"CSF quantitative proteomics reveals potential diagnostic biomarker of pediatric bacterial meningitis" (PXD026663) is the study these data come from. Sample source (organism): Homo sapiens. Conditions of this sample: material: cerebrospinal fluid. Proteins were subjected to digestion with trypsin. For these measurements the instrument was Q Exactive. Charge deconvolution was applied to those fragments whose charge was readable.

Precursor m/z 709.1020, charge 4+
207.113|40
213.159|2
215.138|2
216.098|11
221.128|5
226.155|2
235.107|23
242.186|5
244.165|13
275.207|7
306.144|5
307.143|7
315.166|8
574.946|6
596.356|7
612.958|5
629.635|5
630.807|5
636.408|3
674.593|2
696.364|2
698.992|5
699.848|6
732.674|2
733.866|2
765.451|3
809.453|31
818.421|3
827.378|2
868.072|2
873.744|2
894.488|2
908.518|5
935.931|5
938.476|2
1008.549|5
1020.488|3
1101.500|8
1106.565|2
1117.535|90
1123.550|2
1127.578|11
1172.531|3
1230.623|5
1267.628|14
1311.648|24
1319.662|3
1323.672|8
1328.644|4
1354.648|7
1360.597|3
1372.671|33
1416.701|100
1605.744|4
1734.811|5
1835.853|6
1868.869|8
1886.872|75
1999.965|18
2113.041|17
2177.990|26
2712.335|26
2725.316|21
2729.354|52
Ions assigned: {"y2+ +C[+57.0215]K": 307.143, "y9+": 1101.500, "y11+ +MQ": 1360.597, "y16+": 1886.872, "y16+++": 629.635, "y17+ +L": 1999.965, "y18+ +L": 2113.041, "y19++ +V": 1106.565, "b2+ +YA": 235.107, "b3+ +A": 306.144, "y16-H2O+": 1868.869, "a2+": 207.113, "int(SQV)": 315.166}
Peptide call: YAATSQVLLPSKDVMQGTDEH[+57.0215]VVC[+57.0215]K
Conf.: less likely
Also possible: YAATSQVLLPSKDVMQGTDE[+57.0215]HVVC[+57.0215]K [less likely]; YAATSQVLLPSKDVMQGTD[+57.0215]EHVVC[+57.0215]K [less likely]
Observed mass: 2832.379 Da